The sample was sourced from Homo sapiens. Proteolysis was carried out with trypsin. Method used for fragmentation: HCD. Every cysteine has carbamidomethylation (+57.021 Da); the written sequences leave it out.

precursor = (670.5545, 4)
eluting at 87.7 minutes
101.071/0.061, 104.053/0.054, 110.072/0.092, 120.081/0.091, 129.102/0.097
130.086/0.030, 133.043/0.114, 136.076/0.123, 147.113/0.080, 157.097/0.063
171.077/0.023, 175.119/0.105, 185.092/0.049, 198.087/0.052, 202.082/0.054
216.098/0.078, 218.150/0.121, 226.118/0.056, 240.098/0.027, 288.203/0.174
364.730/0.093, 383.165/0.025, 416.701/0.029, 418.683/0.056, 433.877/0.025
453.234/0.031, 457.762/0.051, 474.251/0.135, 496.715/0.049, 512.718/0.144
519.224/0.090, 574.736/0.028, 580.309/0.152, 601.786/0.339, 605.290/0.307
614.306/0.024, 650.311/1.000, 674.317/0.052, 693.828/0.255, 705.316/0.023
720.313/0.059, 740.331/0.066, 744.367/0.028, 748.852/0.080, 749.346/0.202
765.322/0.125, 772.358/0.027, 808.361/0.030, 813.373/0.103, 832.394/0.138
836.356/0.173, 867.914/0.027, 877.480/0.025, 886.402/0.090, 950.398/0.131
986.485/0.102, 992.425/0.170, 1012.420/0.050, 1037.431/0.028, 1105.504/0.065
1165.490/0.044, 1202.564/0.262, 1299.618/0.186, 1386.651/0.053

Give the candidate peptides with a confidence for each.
{"M[+15.9949]RGLMCANSQQSPPLCHDYELR": "95%"}

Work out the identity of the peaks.
101.071 immonium Q; 104.053 immonium M; 110.072 immonium H; 133.043 immonium C(cam); 136.076 immonium Y; 157.097 internal-SP-CO; 175.119 y1; 185.092 internal-SP; 198.087 internal-SQ-H2O; 202.082 internal-NS; 216.098 internal-SQ; 288.203 y2; 383.165 b6++; 416.701 y6++; 418.683 b7++; 433.877 y10+++; 474.251 b4; 496.715 y7++; 519.224 b9++; 574.736 b10-NH3++; 580.309 y4; 601.786 y9++; 605.290 b5; 650.311 y10++; 693.828 y11++; 720.313 internal-PPLCHD; 748.852 y12-H2O++; 749.346 y12-NH3++; 765.322 b6; 772.358 b7-CH4SO; 808.361 a7; 813.373 y13-NH3++; 832.394 y6; 836.356 b7; 886.402 b8-CH4SO; 950.398 b8; 992.425 y7; 1037.431 b9; 1105.504 y8; 1165.490 b10; 1202.564 y9; 1299.618 y10; 1386.651 y11

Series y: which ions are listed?
y1, y2, y4, y6, y7, y8, y9, y10 and y11.

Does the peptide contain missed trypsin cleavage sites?
1 in total, after R2.

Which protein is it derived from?
Mucin-5B (MUC5B, Q9HC84), residues 1402 to 1423.